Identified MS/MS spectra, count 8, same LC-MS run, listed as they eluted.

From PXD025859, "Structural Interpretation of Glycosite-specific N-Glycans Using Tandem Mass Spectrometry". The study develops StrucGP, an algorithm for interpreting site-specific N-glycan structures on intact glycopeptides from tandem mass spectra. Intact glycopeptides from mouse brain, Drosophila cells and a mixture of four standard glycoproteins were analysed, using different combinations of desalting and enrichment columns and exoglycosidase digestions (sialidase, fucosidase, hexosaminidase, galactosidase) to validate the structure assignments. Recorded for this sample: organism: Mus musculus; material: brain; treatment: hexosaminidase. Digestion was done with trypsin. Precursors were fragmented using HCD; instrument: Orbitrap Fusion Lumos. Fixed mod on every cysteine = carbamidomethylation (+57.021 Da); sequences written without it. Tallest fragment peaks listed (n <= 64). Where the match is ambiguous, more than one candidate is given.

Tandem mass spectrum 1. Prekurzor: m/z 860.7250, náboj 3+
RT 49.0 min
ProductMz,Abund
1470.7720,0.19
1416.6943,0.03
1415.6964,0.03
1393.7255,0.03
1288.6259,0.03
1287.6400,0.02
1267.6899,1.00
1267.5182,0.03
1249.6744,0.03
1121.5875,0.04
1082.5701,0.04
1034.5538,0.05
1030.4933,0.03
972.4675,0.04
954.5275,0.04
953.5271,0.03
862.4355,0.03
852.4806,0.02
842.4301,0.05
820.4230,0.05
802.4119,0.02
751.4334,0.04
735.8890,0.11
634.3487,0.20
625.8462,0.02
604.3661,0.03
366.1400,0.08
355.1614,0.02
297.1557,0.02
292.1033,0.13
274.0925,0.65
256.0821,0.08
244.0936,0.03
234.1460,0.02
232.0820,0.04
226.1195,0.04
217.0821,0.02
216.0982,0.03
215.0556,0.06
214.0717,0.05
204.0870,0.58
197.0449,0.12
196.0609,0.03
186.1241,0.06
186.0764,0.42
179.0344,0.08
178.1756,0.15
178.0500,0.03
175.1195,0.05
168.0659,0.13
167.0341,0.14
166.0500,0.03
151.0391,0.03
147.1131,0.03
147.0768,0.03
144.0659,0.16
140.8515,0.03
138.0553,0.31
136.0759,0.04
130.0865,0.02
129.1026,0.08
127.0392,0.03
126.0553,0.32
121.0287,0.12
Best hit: GKETTFGVTLSK and O-linked sugar of composition HexNAc2Hex2NeuAc2 (+1312.455 Da), position not fixed by the fragments (0.90)
Assigned peaks:
ion	m/z
y1-H2O	129.1026
y1-NH3	130.0865
HexNAc fragment	138.0553
HexNAc fragment	144.0659
y1	147.1131
HexNAc-2H2O	168.0659
HexNAc-H2O	186.0764
b2	186.1241
HexNAc	204.0870
y2	234.1460
NeuAc-H2O	274.0925
NeuAc	292.1033
b3-H2O	297.1557
HexHexNAc	366.1400
y6	604.3661
Y0^2+	634.3487
Y1^2+	735.8890
y7	751.4334
b8-H2O	802.4119
b8	820.4230
y8	852.4806
y9	953.5271
y9 iso1	954.5275
b10	1034.5538
y10	1082.5701
b11	1121.5875
Y0	1267.6899
Y1	1470.7720

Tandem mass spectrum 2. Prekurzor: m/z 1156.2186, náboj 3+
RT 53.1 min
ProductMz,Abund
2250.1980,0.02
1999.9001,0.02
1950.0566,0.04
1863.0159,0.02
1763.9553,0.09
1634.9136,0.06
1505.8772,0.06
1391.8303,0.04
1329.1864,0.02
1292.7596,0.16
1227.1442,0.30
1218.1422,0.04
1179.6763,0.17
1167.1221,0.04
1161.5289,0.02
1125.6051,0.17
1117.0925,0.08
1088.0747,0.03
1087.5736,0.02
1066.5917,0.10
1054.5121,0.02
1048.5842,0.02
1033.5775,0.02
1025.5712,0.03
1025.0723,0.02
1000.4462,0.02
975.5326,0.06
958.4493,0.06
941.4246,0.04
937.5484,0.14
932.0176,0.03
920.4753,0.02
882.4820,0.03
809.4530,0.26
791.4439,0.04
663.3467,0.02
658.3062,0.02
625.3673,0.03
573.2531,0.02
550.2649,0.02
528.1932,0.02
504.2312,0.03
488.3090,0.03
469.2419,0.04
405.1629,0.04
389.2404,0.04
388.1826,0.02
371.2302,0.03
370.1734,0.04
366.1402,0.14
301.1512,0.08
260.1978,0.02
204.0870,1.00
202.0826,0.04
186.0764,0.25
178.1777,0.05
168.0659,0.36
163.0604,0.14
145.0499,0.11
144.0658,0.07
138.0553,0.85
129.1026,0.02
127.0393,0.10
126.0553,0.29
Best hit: SN[Glycan:HexNAc2Hex5]VSVEENVILEKPSHVELK (0.90)
Elemental formula: C144H240N28O69 | Calculated mass: 3465.6132 Da | Error: +6.0 ppm | Bond coverage: 16 of 19 | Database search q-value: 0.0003
Assigned peaks:
ion	m/z
y1-H2O	129.1026
HexNAc fragment	138.0553
HexNAc fragment	144.0658
HexNAc-2H2O	168.0659
HexNAc-H2O	186.0764
b2	202.0826
HexNAc	204.0870
y2	260.1978
b3	301.1512
HexHexNAc	366.1402
b4-H2O	370.1734
y3-H2O	371.2302
b4	388.1826
y3	389.2404
b5-H2O	469.2419
y4	488.3090
Hex2HexNAc	528.1932
int PSHVE	550.2649
y5	625.3673
int PSHVEL	663.3467
y7-H2O	791.4439
y7	809.4530
y15^2+	882.4820
y16^2+	932.0176
y8	937.5484
b9-NH3	941.4246
b9	958.4493
y17^2+	975.5326
y18^2+	1025.0723
y18^2+ iso1	1025.5712
y9-H2O	1048.5842
b10-NH3	1054.5121
y9	1066.5917
Y0^2+	1125.6051
y10	1179.6763
Y1^2+	1227.1442
y11	1292.7596
y12	1391.8303
y13	1505.8772
y14	1634.9136
y15	1763.9553
y16	1863.0159
y17	1950.0566
Y0	2250.1980

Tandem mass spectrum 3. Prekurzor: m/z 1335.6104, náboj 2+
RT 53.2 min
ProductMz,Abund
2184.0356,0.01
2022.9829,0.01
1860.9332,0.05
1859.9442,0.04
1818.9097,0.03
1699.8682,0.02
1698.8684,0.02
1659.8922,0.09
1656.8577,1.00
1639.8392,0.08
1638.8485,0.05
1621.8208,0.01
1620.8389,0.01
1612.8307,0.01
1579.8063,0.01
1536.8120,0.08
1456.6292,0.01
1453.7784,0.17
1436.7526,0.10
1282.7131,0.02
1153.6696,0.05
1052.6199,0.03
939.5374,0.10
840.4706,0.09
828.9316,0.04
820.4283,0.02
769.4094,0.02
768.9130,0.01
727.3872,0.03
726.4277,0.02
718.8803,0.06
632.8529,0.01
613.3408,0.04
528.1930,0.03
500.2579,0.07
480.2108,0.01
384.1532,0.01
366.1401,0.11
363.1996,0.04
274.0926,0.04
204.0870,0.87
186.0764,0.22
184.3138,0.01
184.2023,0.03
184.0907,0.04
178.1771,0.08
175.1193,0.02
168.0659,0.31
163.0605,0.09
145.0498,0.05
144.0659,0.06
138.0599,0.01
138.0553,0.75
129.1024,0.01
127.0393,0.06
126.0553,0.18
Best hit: GN[Glycan:HexNAc2Hex5]ETIVNLIHSTR (0.90)
Elemental formula: C107H180N22O56 | Calculated mass: 2669.1914 Da | Error: +5.6 ppm | Bond coverage: 10 of 12 | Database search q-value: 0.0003
Assigned peaks:
ion	m/z
HexNAc fragment	138.0553
HexNAc fragment	144.0659
HexNAc-2H2O	168.0659
y1	175.1193
HexNAc-H2O	186.0764
HexNAc	204.0870
y3	363.1996
HexHexNAc	366.1401
b4-H2O	384.1532
y4	500.2579
Hex2HexNAc	528.1930
y5	613.3408
y11-H2O^2+	632.8529
y6	726.4277
Y0^2+	727.3872
Y1^2+	828.9316
y7	840.4706
y8	939.5374
y9	1052.6199
y10	1153.6696
y11	1282.7131
Y0	1453.7784
Y1	1656.8577
Y2	1859.9442
Y2 iso1	1860.9332
Y4	2184.0356

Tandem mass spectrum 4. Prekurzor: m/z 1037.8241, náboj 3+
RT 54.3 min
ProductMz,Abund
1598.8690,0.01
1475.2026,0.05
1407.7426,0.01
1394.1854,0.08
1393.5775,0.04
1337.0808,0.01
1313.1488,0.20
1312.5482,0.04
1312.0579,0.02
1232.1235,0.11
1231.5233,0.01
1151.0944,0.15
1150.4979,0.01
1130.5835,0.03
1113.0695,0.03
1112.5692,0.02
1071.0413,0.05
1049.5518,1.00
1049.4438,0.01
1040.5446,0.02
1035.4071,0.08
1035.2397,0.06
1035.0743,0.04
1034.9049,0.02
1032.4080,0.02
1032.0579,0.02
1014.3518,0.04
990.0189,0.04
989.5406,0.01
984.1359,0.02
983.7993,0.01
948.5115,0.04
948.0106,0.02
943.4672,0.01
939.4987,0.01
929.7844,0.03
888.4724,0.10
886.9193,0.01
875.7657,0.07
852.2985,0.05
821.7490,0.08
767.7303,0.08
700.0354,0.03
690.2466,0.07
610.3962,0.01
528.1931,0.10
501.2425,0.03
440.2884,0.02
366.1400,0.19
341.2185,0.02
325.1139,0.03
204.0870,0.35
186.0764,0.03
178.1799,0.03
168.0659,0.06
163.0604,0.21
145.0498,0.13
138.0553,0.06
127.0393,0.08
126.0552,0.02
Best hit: LVQVGIYN[Glycan:HexNAc2Hex5]GTHVIPNDR (0.90)
Elemental formula: C130H211N27O60 | Calculated mass: 3110.4290 Da | Error: +6.9 ppm | Bond coverage: 4 of 16 | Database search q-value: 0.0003
Assigned peaks:
ion	m/z
HexNAc fragment	138.0553
HexNAc-2H2O	168.0659
HexNAc-H2O	186.0764
HexNAc	204.0870
b3	341.2185
HexHexNAc	366.1400
b4	440.2884
y4	501.2425
Hex2HexNAc	528.1931
b6	610.3962
Y1^3+	700.0354
Y2^3+	767.7303
Y3^3+	821.7490
Y4^3+	875.7657
Y5^3+	929.7844
Y0^2+	948.0106
Y0^2+ iso1	948.5115
Y1^2+	1049.5518
Y2^2+	1151.0944
Y3^2+	1232.1235
Y4^2+	1313.1488
Y5^2+	1394.1854

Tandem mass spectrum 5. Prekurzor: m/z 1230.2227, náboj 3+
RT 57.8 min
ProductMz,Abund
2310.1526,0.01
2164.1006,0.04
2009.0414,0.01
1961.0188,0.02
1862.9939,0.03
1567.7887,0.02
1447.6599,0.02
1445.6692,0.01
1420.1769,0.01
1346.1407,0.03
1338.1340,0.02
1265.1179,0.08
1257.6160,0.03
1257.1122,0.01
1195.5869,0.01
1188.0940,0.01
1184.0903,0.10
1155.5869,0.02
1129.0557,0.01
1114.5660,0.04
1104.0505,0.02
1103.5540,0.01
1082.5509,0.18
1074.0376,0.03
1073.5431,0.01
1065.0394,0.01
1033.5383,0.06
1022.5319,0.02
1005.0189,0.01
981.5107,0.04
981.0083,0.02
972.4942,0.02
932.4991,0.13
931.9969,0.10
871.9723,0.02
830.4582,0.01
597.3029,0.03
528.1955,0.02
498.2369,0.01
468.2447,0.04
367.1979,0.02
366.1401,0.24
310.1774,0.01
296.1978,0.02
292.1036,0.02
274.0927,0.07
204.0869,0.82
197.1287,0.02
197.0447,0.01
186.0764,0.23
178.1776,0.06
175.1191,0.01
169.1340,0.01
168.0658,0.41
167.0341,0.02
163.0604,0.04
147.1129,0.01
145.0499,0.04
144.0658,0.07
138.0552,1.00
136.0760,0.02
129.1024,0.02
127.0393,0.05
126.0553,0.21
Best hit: WDPVVPLRNESTVTGYK plus an N-glycan near 1728 Da; its composition is open (0.90)
Assigned peaks:
ion	m/z
y1-H2O	129.1024
Y immonium	136.0760
HexNAc fragment	138.0552
HexNAc fragment	144.0658
y1	147.1129
HexNAc-2H2O	168.0658
int PV-CO	169.1340
HexNAc-H2O	186.0764
int PV	197.1287
HexNAc	204.0869
int PVV	296.1978
y2	310.1774
HexHexNAc	366.1401
y3	367.1979
y4	468.2447
b4	498.2369
Hex2HexNAc	528.1955
b5	597.3029
y15^2+	830.4582
Y0^2+	981.0083
Y0^2+ iso1	981.5107
Y1^2+	1082.5509
Y1+Fuc^2+	1155.5869
Y2^2+	1184.0903
Y2+Fuc^2+	1257.1122
Y2+Fuc^2+ iso1	1257.6160
Y3^2+	1265.1179
Y4^2+	1346.1407
Y0	1961.0188
Y1	2164.1006
Y1+Fuc	2310.1526

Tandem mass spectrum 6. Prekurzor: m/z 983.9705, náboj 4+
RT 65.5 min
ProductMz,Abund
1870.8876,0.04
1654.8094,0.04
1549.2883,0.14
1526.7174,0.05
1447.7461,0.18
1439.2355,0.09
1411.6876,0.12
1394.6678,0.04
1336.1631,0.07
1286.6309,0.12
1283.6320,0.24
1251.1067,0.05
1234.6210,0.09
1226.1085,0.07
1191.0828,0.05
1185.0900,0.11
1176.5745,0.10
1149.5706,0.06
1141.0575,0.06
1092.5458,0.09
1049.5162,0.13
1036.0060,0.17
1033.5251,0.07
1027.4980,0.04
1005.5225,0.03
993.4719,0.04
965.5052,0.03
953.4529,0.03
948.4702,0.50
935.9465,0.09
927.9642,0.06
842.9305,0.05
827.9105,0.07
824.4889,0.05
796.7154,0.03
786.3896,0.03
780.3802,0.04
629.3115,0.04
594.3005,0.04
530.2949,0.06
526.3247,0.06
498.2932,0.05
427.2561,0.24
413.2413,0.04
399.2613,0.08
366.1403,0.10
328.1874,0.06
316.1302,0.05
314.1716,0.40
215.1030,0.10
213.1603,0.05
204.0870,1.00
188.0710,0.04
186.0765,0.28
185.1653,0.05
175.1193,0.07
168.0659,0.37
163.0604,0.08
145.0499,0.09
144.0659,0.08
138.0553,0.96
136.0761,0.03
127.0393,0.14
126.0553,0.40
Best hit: VDVIVANLTVTDKDQPHTPAWNAAYR plus an N-glycan near 1038 Da; its composition is open (0.90)
Assigned peaks:
ion	m/z
Y immonium	136.0761
HexNAc fragment	138.0553
HexNAc fragment	144.0659
HexNAc-2H2O	168.0659
y1	175.1193
int VI-CO	185.1653
HexNAc-H2O	186.0765
HexNAc	204.0870
int VI	213.1603
b2	215.1030
b3	314.1716
int DVI	328.1874
HexHexNAc	366.1403
a4	399.2613
b4	427.2561
b5	526.3247
y5	594.3005
y6	780.3802
b8	824.4889
y14^2+	827.9105
y16^2+	935.9465
y8	948.4702
b18-NH3^2+	965.5052
y18-NH3^2+	1027.4980
y18^2+	1036.0060
y9	1049.5162
y19^2+	1092.5458
y20-NH3^2+	1141.0575
y20^2+	1149.5706
y21-NH3^2+	1176.5745
y21^2+	1185.0900
y22-NH3^2+	1226.1085
y22^2+	1234.6210
y11	1283.6320
y12-NH3	1394.6678
y12	1411.6876
Y0^2+	1447.7461
y13	1526.7174
Y1^2+	1549.2883
y14	1654.8094
y16	1870.8876

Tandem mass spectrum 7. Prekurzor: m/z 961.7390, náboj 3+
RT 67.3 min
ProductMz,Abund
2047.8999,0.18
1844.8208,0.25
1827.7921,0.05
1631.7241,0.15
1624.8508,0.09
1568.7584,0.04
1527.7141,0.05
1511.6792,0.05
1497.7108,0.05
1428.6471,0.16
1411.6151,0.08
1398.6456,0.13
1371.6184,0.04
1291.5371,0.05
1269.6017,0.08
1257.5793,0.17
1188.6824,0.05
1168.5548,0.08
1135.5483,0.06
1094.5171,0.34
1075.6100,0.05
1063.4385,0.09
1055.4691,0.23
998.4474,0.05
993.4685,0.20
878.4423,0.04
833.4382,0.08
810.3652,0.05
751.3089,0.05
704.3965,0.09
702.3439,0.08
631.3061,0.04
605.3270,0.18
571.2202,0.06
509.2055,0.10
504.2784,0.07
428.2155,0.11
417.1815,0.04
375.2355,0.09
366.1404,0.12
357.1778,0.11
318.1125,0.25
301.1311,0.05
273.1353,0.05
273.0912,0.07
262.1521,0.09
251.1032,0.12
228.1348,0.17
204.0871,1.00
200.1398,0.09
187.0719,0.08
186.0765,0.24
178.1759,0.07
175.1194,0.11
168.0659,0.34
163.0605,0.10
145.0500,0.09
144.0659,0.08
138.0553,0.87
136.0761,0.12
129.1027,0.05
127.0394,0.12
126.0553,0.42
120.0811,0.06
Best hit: DAMVGNYTCEVTELSR, glycosylated (about 1038 Da of glycan, composition uncertain) (0.90)
Assigned peaks:
ion	m/z
Y immonium	136.0761
HexNAc fragment	138.0553
HexNAc fragment	144.0659
HexNAc-2H2O	168.0659
y1	175.1194
HexNAc-H2O	186.0765
b2	187.0719
HexNAc	204.0871
y2	262.1521
b3	318.1125
HexHexNAc	366.1404
y3	375.2355
b4	417.1815
y4	504.2784
b6-NH3	571.2202
y5	605.3270
y6	704.3965
b7	751.3089
y7	833.4382
y8	993.4685
y9	1094.5171
y10	1257.5793
y11	1371.6184
y12-NH3	1411.6151
y12	1428.6471
y13	1527.7141
Y0	1844.8208
Y1	2047.8999

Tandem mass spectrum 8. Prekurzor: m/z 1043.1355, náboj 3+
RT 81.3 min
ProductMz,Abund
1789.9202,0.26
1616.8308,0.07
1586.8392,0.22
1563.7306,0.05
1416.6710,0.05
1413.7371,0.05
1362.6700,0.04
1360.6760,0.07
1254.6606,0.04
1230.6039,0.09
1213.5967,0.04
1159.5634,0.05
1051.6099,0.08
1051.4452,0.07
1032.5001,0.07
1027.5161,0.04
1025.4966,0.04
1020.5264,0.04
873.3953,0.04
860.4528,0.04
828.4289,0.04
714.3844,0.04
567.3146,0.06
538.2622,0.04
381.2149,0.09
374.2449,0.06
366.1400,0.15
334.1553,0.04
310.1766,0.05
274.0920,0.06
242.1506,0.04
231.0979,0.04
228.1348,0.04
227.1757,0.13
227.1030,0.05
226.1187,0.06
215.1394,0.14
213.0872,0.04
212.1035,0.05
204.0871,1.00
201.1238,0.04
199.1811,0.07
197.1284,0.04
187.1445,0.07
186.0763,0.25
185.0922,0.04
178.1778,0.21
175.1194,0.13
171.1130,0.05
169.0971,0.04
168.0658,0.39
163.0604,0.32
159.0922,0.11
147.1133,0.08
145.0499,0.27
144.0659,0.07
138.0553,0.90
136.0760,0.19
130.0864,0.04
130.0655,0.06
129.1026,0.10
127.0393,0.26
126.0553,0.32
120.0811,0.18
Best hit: ILFWAQNFSVAYK carrying about 1541 Da of N-glycan of unsettled composition (0.90)
Assigned peaks:
ion	m/z
F immonium	120.0811
y1-H2O	129.1026
y1-NH3	130.0864
Y immonium	136.0760
HexNAc fragment	138.0553
HexNAc fragment	144.0659
y1	147.1133
W immonium	159.0922
HexNAc-2H2O	168.0658
int VA	171.1130
HexNAc-H2O	186.0763
a2	199.1811
HexNAc	204.0871
b2	227.1757
y2	310.1766
int FW	334.1553
HexHexNAc	366.1400
b3	374.2449
y3	381.2149
y5	567.3146
y6	714.3844
y7	828.4289
b8	1020.5264
y9	1027.5161
y10	1213.5967
y11	1360.6760
Y0	1586.8392
Y1	1789.9202